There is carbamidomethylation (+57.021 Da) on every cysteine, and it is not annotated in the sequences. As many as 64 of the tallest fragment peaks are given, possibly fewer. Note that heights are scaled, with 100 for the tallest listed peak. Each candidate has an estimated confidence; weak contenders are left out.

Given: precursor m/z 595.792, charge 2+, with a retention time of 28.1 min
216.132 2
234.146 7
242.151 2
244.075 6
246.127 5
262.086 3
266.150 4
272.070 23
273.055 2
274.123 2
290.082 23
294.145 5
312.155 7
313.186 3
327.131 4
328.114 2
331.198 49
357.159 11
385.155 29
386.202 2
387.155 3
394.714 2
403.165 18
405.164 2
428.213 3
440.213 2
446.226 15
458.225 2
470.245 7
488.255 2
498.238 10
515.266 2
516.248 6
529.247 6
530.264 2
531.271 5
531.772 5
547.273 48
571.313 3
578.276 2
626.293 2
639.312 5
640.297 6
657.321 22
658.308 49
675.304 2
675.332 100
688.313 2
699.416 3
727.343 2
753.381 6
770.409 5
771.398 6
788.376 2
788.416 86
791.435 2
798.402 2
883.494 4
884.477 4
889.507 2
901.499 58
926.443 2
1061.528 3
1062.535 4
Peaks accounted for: 234.146 y(2) +SK, 331.198 y(3) +P, 675.332 y(6) +E(+14.02)SN, 788.416 y(7) +I, 394.714 y(7)^2, 901.499 y(8) +L, 1061.528 y(9) +C, 531.271 y(9)^2, 290.082 b(2) +EC, 403.165 b(3) +L, 516.248 b(4) +I, 216.132 y(2)-18, 313.186 y(3)-18, 428.213 y(4)-17, 657.321 y(6)-18, 658.308 y(6)-17, 770.409 y(7)-18, 771.398 y(7)-17, 386.202 y(7)-17^2, 883.494 y(8)-18, 884.477 y(8)-17, 272.070 b(2)-18, 385.155 b(3)-18, 498.238 b(4)-18, 262.086 a(2), 488.255 a(4), 246.127 CL-28 internal, 274.123 CL internal, 458.225 IE(+14.02)SN internal, 530.264 CLIE(+14.02) internal, 531.772 y(9)^2 isotope
Candidate sequences:
1. ECLIE(+14.02)SNPSK (prob. 0.90)
Formula: C49H83N13O19S | Calculated monoisotopic mass: 1189.5649 Da | Intensity explained: 75% | Order taken from the database: E5-N7, S9-K10

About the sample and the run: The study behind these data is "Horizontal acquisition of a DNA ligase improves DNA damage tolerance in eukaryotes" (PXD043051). The sample material stems from Adineta vaga. Recorded for this sample: material: whole animal soluble protein extract. Proteolytic enzyme: trypsin. Instrument of acquisition: timsTOF Pro.